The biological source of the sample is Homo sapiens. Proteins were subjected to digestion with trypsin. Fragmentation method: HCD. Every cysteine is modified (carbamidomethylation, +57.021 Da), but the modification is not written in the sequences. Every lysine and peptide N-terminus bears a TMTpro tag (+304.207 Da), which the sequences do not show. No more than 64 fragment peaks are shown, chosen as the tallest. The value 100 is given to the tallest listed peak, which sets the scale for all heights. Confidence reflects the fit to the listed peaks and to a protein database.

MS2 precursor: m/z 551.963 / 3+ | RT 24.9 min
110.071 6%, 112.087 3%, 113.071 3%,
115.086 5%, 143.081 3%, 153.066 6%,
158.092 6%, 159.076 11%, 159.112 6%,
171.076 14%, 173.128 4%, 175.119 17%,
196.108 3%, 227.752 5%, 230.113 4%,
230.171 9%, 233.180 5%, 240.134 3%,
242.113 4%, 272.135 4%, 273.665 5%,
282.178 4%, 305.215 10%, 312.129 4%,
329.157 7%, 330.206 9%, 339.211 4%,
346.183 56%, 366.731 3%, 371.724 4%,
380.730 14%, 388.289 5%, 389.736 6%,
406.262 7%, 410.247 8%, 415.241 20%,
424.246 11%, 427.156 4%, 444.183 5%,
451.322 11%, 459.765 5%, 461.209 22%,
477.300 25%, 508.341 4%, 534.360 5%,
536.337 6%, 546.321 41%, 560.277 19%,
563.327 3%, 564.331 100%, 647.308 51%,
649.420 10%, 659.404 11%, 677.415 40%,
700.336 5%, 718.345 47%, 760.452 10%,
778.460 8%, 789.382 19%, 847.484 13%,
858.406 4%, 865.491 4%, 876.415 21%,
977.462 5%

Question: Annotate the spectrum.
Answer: 112.087 -> immonium R-NH3, 115.086 -> internal AA-CO, 143.081 -> internal AA, 158.092 -> y1-NH3, 159.076 -> internal AS, 175.119 -> y1, 230.113 -> internal SAA, 272.135 -> y2-NH3, 305.215 -> intact tag, 329.157 -> y3-NH3, 346.183 -> y3, 406.262 -> b1, 444.183 -> y4-NH3, 461.209 -> y4, 477.300 -> b2, 536.337 -> a3, 546.321 -> b3-H2O, 560.277 -> y5, 564.331 -> b3, 647.308 -> y6, 649.420 -> a4, 659.404 -> b4-H2O, 677.415 -> b4, 700.336 -> y7-H2O, 718.345 -> y7, 760.452 -> b5-H2O, 778.460 -> b5, 789.382 -> y8, 847.484 -> b6-H2O, 858.406 -> y9-H2O, 865.491 -> b6, 876.415 -> y9, 977.462 -> y10

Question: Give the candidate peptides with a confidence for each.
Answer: TASLTSAASVDGNR (confident)